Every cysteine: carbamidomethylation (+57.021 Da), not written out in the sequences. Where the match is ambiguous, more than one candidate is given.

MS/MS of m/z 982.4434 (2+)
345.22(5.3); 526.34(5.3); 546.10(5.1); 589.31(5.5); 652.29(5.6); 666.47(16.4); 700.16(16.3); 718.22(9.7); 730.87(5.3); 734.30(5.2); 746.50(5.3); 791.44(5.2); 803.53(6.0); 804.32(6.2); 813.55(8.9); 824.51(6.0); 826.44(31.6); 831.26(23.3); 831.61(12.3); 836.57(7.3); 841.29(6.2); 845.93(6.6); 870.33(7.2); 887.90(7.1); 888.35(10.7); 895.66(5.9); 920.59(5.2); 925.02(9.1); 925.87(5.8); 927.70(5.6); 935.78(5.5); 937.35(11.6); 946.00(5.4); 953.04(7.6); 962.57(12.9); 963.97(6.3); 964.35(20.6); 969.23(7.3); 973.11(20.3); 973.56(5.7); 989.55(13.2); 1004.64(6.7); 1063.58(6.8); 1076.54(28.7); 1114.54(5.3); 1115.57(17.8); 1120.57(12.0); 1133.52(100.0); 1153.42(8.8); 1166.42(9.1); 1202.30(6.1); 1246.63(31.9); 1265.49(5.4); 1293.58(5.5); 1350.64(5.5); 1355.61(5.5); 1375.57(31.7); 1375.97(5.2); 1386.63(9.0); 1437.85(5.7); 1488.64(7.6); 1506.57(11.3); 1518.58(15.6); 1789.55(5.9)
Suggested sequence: EVASAMEIGSYCGYTAVR (prob. 0.99)
Modifications: only the fixed ones
Formula: C83H130N22O29S2
Precursor error: -4.7 ppm
Explained intensity: 60%
Cleavages seen: 11 of 17
Species: Prymnesium parvum
Precursor neutral mass: 1962.872 Da
Order not shown by the fragments: E1-A5, A16-R18
Peak labels:
y3: 345.22
b6: 589.31
y6: 666.47
b7-H2O: 700.16
b7: 718.22
a8: 803.53
b8-H2O: 813.55
y7: 826.44
b8: 831.26
b9-H2O: 870.33
b9: 888.35
parent-H2O++: 973.11
y8: 989.55
y9: 1076.54
y10-H2O: 1115.57
b11-H2O: 1120.57
y10: 1133.52
y11: 1246.63
b13: 1355.61
y12: 1375.57
y13-H2O: 1488.64
y13: 1506.57
b14: 1518.58

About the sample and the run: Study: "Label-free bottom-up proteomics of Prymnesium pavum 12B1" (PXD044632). The origin of the sample is Prymnesium parvum. Experimental condition: strain: 12B1; material: lyophilized cell pellet; extract: tryptic peptides (urea/SDS lysate). Protease for the digest: trypsin. Tandem mass spectra were obtained on Orbitrap Fusion by means of CID fragmentation. Fragment masses are of low resolution, good to about 0.5 m/z.